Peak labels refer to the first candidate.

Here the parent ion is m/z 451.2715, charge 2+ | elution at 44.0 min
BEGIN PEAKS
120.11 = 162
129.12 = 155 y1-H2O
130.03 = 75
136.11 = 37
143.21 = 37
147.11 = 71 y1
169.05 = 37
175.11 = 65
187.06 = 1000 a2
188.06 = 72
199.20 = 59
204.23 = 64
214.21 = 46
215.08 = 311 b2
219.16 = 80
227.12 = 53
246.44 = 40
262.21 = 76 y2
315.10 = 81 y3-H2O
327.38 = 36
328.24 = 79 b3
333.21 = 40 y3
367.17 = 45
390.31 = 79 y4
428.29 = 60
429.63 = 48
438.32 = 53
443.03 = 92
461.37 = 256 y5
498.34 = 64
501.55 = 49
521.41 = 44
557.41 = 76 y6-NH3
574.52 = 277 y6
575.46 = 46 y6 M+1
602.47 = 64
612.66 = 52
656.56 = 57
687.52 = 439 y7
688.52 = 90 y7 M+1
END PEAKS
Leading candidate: TLLLAGADK (confidence 0.99)
Modifications: none
Molecular formula: C40H72N10O13
Calculated monoisotopic mass: 900.5280 Da
Precursor error: +0.5 ppm
Share of listed intensity explained: 67%
Backbone bonds with an ion: 7 of 8
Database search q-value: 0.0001
Source protein: Imidazole glycerol phosphate synthase subunit HisF (hisF, A9W5U0)
Organism: Methylorubrum extorquens

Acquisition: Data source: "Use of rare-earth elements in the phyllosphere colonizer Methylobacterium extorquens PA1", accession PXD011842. Sample source (organism): Methylorubrum extorquens PA1. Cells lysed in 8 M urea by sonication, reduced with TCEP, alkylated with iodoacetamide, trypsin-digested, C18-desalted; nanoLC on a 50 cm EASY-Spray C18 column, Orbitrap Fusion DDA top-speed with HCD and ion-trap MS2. Recorded for this sample: strain: PA1; material: bacterial cells. The peptides come from proteins digested with trypsin. The fragmentation method was HCD, and the measurements were made on Orbitrap Fusion. Fragment tolerance: 0.5 m/z.